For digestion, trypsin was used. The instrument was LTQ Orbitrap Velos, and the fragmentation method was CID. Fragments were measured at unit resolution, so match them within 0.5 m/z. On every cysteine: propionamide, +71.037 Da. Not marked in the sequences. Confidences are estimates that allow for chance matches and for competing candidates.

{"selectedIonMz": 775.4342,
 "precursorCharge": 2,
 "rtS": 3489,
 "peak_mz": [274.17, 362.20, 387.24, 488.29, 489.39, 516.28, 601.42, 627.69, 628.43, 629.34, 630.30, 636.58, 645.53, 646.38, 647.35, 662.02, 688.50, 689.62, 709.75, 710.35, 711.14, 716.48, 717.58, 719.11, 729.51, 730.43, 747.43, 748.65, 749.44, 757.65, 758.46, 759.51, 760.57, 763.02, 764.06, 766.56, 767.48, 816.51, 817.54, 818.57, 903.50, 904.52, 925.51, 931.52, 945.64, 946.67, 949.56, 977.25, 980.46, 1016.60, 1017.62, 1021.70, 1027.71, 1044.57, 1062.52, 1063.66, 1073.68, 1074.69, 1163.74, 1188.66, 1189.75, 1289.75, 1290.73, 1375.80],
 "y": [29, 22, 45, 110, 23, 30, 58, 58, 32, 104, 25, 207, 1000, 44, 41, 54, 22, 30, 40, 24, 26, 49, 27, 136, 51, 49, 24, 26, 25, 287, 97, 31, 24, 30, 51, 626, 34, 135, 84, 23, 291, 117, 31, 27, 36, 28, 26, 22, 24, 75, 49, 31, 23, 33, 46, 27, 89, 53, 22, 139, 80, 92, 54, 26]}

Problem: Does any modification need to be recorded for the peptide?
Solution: No, none.

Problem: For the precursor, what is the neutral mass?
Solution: 1548.854 Da [(m/z − 1.00728) × 2].

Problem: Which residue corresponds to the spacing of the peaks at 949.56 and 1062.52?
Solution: The two peaks differ by 112.96; this matches leucine or isoleucine (L/I), residue mass 113.08.

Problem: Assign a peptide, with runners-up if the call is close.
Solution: IFTDGLSSQITIVR
Match probability: 0.99
Competing matches: n/a

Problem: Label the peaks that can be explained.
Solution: 274.17 is y2; 362.20 is b3; 387.24 is y3; 488.29 is y4; 489.39 is y4 M+1; 516.28 is b5-H2O; 601.42 is y5; 629.34 is b6-H2O; 636.58 is y12-H2O++; 645.53 is y12++; 647.35 is b6; 716.48 is b7-H2O; 717.58 is b7-H2O M+1; 719.11 is y13++; 729.51 is y6; 766.56 is precursor-H2O++; 816.51 is y7; 817.54 is y7 M+1; 903.50 is y8; 904.52 is y8 M+1; 931.52 is b9-H2O; 949.56 is b9; 1016.60 is y9; 1017.62 is y9 M+1; 1044.57 is b10-H2O; 1062.52 is b10; 1063.66 is b10 M+1; 1073.68 is y10; 1074.69 is y10 M+1; 1163.74 is b11; 1188.66 is y11; 1189.75 is y11 M+1; 1289.75 is y12; 1290.73 is y12 M+1; 1375.80 is b13

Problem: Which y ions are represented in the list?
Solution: y2, y3, y4, y5, y6, y7, y8, y9, y10, y11, y12 and y13.

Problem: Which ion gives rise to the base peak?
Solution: m/z 645.53: y12++, the last 12 residues (TDGLSSQITIVR), charge 2+.

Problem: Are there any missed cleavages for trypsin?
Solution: No.

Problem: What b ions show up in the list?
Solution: b3, b6, b9, b10, b11 and b13.